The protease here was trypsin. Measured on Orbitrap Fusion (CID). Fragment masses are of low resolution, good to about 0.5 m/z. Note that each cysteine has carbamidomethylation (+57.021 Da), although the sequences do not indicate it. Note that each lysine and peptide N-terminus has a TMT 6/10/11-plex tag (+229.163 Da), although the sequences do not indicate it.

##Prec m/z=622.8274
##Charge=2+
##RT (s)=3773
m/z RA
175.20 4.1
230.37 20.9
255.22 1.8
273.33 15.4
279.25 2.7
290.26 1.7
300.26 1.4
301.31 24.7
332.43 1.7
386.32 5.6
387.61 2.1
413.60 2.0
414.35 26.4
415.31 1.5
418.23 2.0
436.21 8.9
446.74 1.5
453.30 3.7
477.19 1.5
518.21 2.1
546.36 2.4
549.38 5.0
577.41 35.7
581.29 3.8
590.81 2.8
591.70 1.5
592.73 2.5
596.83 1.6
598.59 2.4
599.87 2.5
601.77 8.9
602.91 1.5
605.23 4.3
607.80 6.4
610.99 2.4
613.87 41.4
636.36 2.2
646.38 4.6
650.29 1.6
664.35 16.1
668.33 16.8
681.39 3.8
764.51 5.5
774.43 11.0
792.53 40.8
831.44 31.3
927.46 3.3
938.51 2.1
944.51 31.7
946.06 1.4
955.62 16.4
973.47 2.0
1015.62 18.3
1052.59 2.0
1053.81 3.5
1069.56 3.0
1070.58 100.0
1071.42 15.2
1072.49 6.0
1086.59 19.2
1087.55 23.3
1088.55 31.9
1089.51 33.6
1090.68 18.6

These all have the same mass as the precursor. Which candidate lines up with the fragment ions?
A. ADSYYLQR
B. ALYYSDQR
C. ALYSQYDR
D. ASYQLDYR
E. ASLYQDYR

C, which is ALYSQYDR.

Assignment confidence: 99%
Peak assignments: y1 at 175.20, a1 at 273.33, y2 at 290.26, b1 at 301.31, a2 at 386.32, b2 at 414.35, b2 isotope at 415.31, y3-NH3 at 436.21, y3 at 453.30, a3 at 549.38, b3 at 577.41, y4 at 581.29, precursor-H2O++ at 613.87, a4 at 636.36, b4-H2O at 646.38, b4 at 664.35, y5 at 668.33, a5 at 764.51, b5-H2O at 774.43, b5 at 792.53, y6 at 831.44, y7-NH3 at 927.46, b6-NH3 at 938.51, y7 at 944.51, b6 at 955.62, b7-H2O at 1052.59, b7 at 1070.58, b7 isotope at 1071.42